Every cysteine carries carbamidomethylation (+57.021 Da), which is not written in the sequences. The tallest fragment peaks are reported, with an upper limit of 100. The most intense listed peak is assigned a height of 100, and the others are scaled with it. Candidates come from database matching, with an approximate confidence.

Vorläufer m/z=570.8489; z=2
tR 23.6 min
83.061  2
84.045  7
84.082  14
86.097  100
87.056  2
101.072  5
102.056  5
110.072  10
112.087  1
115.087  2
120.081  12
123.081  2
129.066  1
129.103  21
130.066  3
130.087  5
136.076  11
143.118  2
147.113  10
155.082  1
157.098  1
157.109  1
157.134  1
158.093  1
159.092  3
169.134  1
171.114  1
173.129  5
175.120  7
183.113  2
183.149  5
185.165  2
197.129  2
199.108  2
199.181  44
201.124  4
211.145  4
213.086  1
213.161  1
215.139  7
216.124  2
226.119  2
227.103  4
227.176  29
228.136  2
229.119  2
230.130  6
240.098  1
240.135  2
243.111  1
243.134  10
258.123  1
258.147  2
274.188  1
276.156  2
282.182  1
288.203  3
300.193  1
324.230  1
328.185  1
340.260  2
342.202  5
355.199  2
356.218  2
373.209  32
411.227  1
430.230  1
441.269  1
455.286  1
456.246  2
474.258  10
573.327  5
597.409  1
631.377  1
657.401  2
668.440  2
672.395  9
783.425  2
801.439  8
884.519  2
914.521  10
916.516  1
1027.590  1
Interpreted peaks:
147.11 y1+ +K
276.16 y2+ +E
373.21 y3+ +P
474.26 y4+ +T
573.33 y5+ +V
672.40 y6+ +V
801.44 y7+ +E
914.52 y8+ +L
227.18 b2+ +IL
340.26 b3+ +L
129.10 y1-H2O+
130.09 y1-NH3+
258.15 y2-H2O+
355.20 y3-H2O+
456.25 y4-H2O+
328.19 y6-NH3++
783.43 y7-H2O+
199.18 a2+
171.11 int(TP-CO)
173.13 int(VT-CO)
183.11 int(VT-H2O)
199.11 int(TP)
201.12 int(VT)
215.14 int(LE-CO)
227.10 int(PE)
229.12 int(EV)
243.13 int(LE)
282.18 int(VVT-H2O)
300.19 int(VVT)
342.20 int(LEV)
356.22 int(LLE)
441.27 int(LEVV)
455.29 int(LLEV)
84.05 immonium E-H2O
84.08 immonium K-NH3
86.10 immonium L/I
102.06 immonium E
Candidates, best first:
- ILLEVVTPEK - 0.99
Chemical formula: C53H93N11O16; Monoisotopic mass: 1139.6802 Da; Precursor mass error: +2.7 ppm; Share of listed intensity explained: 75%; Cleavages seen: 8 of 9; Taxon: Nitrospira moscoviensis

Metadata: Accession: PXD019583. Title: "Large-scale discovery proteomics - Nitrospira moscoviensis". Organism(s): Nitrospira moscoviensis. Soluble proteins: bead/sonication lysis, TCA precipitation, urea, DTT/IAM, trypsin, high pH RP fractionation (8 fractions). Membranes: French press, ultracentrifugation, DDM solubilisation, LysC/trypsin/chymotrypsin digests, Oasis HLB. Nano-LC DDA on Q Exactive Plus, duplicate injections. Conditions of this sample: strain: M-1; genome: NZ_CP011801.1; material: cells; medium: NOB mineral salts medium with nitrite; setting: membrane bioreactor, steady state; extract: membrane protein fraction (DDM solubilised). The proteins had been digested by trypsin.